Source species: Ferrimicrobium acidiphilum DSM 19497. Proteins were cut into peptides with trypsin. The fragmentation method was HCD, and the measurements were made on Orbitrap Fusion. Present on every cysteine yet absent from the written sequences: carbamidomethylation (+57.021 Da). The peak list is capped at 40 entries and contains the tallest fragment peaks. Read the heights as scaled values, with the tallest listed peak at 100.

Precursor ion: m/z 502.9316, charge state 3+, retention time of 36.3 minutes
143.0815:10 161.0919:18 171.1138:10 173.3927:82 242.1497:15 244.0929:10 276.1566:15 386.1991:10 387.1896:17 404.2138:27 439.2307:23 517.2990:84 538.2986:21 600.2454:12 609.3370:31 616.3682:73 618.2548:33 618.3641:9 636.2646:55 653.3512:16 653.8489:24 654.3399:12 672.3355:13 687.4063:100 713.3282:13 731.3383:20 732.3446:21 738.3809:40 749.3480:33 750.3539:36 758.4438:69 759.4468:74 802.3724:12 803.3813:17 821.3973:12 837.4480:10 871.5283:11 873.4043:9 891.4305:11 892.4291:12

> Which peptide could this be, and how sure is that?
TSGFGGELAAVIQEK
Posterior probability: 99%

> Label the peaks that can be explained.
  143.0815 int. AA
  161.0919 a2
  171.1138 int. AV
  242.1497 int. IQ
  244.0929 int. GGE
  276.1566 y2
  387.1896 y3-NH3
  404.2138 y3
  517.2990 y4
  616.3682 y5
  618.2548 b7-H2O
  636.2646 b7
  687.4063 y6
  731.3383 b8-H2O
  749.3480 b8
  758.4438 y7
  802.3724 b9-H2O
  871.5283 y8
  891.4305 b10
  892.4291 b10+i